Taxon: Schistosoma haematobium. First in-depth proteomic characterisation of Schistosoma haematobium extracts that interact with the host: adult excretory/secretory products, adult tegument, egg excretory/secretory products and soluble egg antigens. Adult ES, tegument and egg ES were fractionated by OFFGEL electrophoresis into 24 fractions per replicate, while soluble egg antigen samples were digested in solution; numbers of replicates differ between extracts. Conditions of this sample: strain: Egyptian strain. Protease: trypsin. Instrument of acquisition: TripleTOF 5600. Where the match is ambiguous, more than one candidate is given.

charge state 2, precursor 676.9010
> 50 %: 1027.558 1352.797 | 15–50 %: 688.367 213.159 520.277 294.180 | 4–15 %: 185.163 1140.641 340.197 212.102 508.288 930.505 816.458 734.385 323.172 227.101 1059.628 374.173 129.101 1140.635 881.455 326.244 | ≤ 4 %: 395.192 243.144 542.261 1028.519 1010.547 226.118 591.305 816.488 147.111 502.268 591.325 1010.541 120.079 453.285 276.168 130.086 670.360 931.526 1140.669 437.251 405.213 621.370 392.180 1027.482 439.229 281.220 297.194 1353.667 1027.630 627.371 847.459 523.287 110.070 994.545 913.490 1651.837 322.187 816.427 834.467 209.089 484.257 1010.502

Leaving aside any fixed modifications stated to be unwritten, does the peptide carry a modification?
No, none.

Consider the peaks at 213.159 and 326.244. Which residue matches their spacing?
Peak-to-peak difference 113.085; matches leucine or isoleucine (L/I), residue mass 113.084.

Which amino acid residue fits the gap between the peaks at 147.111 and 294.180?
A residue mass of 147.068, that of phenylalanine (F), matches the observed gap of 147.069.

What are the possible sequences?
VLLPNKPAPEFK
How sure: 99%

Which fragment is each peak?
y1+ 147.11, y2+ 294.18, y4+ 520.28, y5+ 591.31, y6+ 688.37, y7+ 816.46, y8+ 930.51, y9+ 1027.56, y10+ 1140.64, y11++ 627.37, b2+ 213.16, b3+ 326.24, b10+ 1059.63, y1-H2O+ 129.10, y1-NH3+ 130.09, y2-H2O+ 276.17, y3-H2O+ 405.21, y4-H2O+ 502.27, y6-H2O+ 670.36, y8-NH3+ 913.49, y9-NH3+ 1010.54, b8-NH3+ 816.49, a2+ 185.16, precursor+ 1352.80, int. PN 212.10, int. PE 227.10, int. NK 243.14, int. KPA 297.19, int. PNK 340.20, int. PEF 374.17, int. PAPE 395.19, int. PNKP 437.25, int. LPNK 453.29, int. PNKPA 508.29, int. PAPEF 542.26, imm(F) 120.08

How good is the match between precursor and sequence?
Theory gives m/z 676.9005; the error is then +0.8 ppm.